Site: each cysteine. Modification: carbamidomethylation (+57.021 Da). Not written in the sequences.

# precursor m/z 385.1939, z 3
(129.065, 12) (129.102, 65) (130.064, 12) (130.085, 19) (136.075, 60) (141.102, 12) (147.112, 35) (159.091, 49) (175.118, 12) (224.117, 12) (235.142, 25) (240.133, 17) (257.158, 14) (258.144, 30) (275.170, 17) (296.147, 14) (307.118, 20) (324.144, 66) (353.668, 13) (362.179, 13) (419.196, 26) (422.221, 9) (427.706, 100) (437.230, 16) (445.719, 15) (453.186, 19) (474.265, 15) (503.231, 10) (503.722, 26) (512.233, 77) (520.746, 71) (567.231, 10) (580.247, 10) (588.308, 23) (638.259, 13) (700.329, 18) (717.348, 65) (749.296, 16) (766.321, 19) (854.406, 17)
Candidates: {"LWHENAQQK": "90%"}
Elemental formula: C51H76N16O15
Calculated monoisotopic mass: 1152.5676 Da
Precursor mass error: -6.7 ppm
Cleavages seen: 7 of 8
Source protein: Exocyst complex component 4 (sec-8, Q9XWS2)
Residues: 123-131
Species: Caenorhabditis elegans
Precursor neutral mass: 1152.560 Da
Residues the ladder does not order: A6-Q7
What each peak is: 129.102 y1-H2O+, 130.085 y1-NH3+, 147.112 y1+, 159.091 W immonium, 257.158 y2-H2O+, 258.144 y2-NH3+, 275.170 y2+, 296.147 internal WH-CO, 324.144 internal WH, 419.196 y7-NH3++, 427.706 y7++, 437.230 b3+, 453.186 internal WHE, 474.265 y4+, 512.233 y8-NH3++, 520.746 y8++, 567.231 internal WHEN, 588.308 y5+, 700.329 y6-NH3+, 717.348 y6+, 854.406 y7+

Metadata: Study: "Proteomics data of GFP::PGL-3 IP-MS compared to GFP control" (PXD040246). Source species: Caenorhabditis elegans. Protease for the digest: trypsin. Measured on Orbitrap Exploris 480 (HCD).